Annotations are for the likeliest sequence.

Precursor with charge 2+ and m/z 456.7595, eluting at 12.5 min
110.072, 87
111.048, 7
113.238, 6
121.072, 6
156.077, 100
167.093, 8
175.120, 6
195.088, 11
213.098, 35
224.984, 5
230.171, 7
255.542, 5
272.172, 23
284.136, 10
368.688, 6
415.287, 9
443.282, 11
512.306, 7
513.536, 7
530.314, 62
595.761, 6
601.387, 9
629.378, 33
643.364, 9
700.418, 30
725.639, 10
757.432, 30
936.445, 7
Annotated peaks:
- 156.08: y1
- 213.10: y2
- 284.14: y3
- 443.28: b3
- 530.31: b4
- 629.38: b5
- 700.42: b6
- 757.43: b7
- 195.09: y2-18
- 512.31: b4-18
- 415.29: a3
- 601.39: a5
- 110.07: imm(H)
- 230.17: whole tag
Best candidate: (tmt)-GGVSVAGH - secure
Modified residues: a TMT 6/10/11-plex tag on the N-terminus
Formula: C36[13C]4H66N11[15N]O12
Share of listed intensity explained: 80%
Bond coverage: 5 of 7
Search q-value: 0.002
Species: Homo sapiens
Precursor neutral mass: 911.504 Da
Cleavage: one end was not made by the enzyme

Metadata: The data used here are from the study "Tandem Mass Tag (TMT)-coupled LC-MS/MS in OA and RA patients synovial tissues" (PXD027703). Organism: Homo sapiens. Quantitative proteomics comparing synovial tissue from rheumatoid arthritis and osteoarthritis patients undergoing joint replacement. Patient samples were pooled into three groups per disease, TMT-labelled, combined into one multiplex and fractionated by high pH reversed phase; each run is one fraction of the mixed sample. Sample conditions: run type: fraction series; material: synovial tissue; mixed groups: rheumatoid arthritis pools and osteoarthritis pools; extract: high pH reversed-phase peptide fraction. Digested with trypsin. The mass spectrometer used was Q Exactive, with HCD as the fragmentation method.